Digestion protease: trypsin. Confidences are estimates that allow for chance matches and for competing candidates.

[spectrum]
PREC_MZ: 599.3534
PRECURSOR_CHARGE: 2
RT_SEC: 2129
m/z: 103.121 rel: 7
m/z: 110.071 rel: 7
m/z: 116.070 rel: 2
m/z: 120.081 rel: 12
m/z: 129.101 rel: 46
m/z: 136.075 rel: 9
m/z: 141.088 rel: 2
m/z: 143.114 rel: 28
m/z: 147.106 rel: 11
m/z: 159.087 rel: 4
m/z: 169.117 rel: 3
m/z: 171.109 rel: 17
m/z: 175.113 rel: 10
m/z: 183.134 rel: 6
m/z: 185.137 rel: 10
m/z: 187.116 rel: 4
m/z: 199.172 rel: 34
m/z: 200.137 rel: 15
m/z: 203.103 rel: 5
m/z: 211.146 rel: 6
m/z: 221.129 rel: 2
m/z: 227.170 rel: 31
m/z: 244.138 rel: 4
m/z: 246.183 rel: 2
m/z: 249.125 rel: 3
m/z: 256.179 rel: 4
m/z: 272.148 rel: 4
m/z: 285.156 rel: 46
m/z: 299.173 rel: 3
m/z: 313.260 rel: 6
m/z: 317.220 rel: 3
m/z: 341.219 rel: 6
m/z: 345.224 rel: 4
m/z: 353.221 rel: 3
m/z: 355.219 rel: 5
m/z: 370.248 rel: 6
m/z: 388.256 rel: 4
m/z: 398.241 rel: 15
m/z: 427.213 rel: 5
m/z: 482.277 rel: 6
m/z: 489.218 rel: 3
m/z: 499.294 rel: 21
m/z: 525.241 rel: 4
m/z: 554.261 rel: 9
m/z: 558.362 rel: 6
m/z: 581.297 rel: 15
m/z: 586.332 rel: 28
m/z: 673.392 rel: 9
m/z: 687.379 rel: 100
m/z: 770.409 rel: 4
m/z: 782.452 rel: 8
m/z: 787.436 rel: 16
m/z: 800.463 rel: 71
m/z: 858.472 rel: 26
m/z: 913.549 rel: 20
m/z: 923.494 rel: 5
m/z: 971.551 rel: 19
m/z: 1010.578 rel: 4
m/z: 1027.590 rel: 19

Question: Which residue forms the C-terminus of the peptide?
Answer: Arginine (R)

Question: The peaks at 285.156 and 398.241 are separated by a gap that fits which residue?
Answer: Gap: 113.085 | Match: leucine or isoleucine (L/I) | Residue mass: 113.084

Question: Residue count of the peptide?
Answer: The peptide is 11 residues long.

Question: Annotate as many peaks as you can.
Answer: internal PI at 211.146; b3 at 285.156; internal NLL at 341.219; a4 at 370.248; b4 at 398.241; y4-17 at 482.277; y4 at 499.294; y5 at 586.332; y6 at 687.379; y7-18 at 782.452; y7 at 800.463; y8 at 913.549; y9 at 1027.590

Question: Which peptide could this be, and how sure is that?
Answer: AVNLLTSPINR (secure)

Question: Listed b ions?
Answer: b3 and b4.